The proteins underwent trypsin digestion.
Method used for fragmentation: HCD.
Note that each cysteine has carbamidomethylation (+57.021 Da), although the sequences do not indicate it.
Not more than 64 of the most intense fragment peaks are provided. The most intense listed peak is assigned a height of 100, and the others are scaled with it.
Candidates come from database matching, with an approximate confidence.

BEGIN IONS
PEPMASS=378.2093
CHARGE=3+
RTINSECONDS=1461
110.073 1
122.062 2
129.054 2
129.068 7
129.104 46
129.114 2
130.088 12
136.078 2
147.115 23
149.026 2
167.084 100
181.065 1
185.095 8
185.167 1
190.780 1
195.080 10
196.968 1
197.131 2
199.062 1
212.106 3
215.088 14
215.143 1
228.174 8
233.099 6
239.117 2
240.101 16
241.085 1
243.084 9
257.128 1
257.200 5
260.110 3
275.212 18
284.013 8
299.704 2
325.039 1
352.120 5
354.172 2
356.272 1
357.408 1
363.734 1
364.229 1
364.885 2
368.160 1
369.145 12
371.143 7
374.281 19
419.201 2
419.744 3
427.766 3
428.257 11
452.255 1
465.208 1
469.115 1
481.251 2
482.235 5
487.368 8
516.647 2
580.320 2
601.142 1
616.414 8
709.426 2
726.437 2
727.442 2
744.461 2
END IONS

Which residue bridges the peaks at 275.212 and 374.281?
The separation is 99.069, consistent with valine (V) at residue mass 99.068.

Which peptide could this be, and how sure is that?
EMQQEIVKK, almost certain

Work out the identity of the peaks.
129.104 y1-H2O, 130.088 y1-NH3, 147.115 y1, 233.099 a2, 243.084 b2-H2O, 257.200 y2-H2O, 275.212 y2, 299.704 y5-H2O++, 356.272 y3-H2O, 363.734 y6-H2O++, 364.229 y6-NH3++, 371.143 b3-H2O, 374.281 y3, 427.766 y7-H2O++, 428.257 y7-NH3++, 487.368 y4, 616.414 y5, 727.442 y6-NH3

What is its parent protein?
Tigger transposable element-derived protein 7 (TIGD7, Q6NT04), residues 506 to 514.

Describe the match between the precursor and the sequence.
That is an error of +9.1 ppm, since the calculated m/z is 378.2059.

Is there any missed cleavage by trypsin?
1 missed: after K8.

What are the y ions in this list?
y1, y2, y3, y4 and y5.